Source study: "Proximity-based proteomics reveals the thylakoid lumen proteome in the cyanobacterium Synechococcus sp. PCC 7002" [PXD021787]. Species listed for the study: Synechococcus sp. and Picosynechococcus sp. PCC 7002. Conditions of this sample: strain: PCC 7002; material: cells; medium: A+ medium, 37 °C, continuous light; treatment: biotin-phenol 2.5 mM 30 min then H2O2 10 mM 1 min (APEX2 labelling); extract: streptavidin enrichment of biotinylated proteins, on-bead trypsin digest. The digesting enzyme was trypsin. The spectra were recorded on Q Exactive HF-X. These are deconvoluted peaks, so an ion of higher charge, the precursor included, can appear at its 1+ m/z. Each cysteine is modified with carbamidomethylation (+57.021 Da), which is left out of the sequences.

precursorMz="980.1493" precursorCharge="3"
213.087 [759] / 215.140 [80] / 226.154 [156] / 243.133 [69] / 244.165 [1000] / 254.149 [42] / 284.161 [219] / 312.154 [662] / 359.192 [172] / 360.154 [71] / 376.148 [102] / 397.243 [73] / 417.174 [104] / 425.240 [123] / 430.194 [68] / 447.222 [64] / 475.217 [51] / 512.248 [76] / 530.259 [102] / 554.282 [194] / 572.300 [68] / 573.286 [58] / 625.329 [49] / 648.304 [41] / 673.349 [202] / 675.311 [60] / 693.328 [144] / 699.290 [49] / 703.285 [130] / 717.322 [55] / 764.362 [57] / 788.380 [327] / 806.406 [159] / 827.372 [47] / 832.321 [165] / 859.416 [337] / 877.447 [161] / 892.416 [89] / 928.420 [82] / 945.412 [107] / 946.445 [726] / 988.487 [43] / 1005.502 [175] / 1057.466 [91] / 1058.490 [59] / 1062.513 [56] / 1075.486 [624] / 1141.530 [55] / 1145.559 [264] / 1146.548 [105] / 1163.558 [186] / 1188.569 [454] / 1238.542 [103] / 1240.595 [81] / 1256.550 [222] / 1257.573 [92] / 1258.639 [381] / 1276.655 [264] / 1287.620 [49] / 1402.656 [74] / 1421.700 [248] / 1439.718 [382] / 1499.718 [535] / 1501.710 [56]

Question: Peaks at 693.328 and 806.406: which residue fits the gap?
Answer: Gap 113.078: leucine or isoleucine (L/I), residue mass 113.084.

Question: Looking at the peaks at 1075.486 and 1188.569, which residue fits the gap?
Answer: Gap of 113.083 observed, consistent with residue mass 113.084 for leucine or isoleucine (L/I).

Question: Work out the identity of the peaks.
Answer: 244.165 y2, 359.192 y3, 572.300 y5, 673.349 y6, 788.380 y7, 859.416 y8, 946.445 y9, 1075.486 y10, 1188.569 y11, 1402.656 y13, 1499.718 y14, 530.259 b5, 693.328 b6, 806.406 b7, 877.447 b8, 1005.502 b9, 1062.513 b10, 1276.655 b12, 1439.718 b13, 226.154 y2-H2O, 512.248 b5-H2O, 675.311 b6-H2O, 1145.559 b11-H2O, 1146.548 b11-NH3, 1258.639 b12-H2O, 1421.700 b13-H2O, 213.087 internal-PD, 215.140 internal-TL, 243.133 internal-IE, 312.154 internal-PDV, 360.154 internal-PFD, 376.148 internal-YPD, 417.174 internal-GPFD, 425.240 internal-PDVI, 430.194 internal-DTNV, 475.217 internal-YPDV, 554.282 internal-PDVIE

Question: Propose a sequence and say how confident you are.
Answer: LGPFDYLAQGTLYPDVIESADTNVDPK
Confidence: 0.99

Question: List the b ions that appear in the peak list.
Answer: b5, b6, b7, b8, b9, b10, b12 and b13.

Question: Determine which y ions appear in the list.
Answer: y2, y3, y5, y6, y7, y8, y9, y10, y11, y13 and y14.

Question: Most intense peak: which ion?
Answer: m/z 244.165 is y2: the last 2 residues (PK), charge 1+.

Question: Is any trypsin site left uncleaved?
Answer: No, none.